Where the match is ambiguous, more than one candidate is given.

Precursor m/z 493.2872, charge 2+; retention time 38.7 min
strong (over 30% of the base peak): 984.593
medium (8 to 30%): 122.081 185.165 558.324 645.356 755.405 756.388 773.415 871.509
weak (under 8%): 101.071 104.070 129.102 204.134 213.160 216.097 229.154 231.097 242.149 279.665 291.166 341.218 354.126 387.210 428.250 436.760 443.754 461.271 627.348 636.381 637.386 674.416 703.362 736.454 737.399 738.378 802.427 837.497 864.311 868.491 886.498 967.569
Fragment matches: 204.134 y2 +GK | 291.166 y3 +S | 461.271 y5 +GL | 558.324 y6 +P | 279.665 y6 2+ | 645.356 y7 +S | 773.415 y8 +Q | 387.210 y8 2+ | 886.498 y9 +L | 443.754 y9 2+ | 213.160 b2 +VL | 341.218 b3 +Q | 428.250 b4 +S | 129.102 y1-H2O | 627.348 y7-H2O | 755.405 y8-H2O | 756.388 y8-NH3 | 868.491 y9-H2O | 185.165 a2 | 216.097 internal QS | 242.149 internal LQ | 101.071 imm(Q)
Potential peptides: {"VLQSPGLSGK": "99%"}
Modifications: none
Elemental formula: C43H76N12O14
Theoretical neutral mass: 984.5604 Da
Intensity explained: 54%
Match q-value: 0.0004
Source protein: Protein flightless-1 homolog (FLII, Q13045)
Position in protein: 853-862
Protein's organism: Homo sapiens
Measured neutral mass: 984.560 Da
Residues the ladder does not order: G6-L7, G9-K10

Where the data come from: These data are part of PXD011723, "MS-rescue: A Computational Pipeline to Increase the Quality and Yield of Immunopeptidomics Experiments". The sample is from Homo sapiens. Immunopeptidomics of the Jurkat T-cell leukemia line, in which HLA class I peptides were isolated after cell lysis with different detergents at concentrations above or below their critical micelle concentration. The data serve to test a computational pipeline that refines peptide-spectrum assignment using the HLA allele binding specificities of the cell line. Sample details: strain: Jurkat; material: cells; health: T-cell acute lymphoblastic leukemia; treatment: lysis with sodium deoxycholate; dose: 0.25% (w/v); extract: HLA class I immunoprecipitation (W6/32); fraction: pooled odd fractions. Which protease was used? None; the peptides were measured undigested. Data were collected on Orbitrap Fusion Lumos.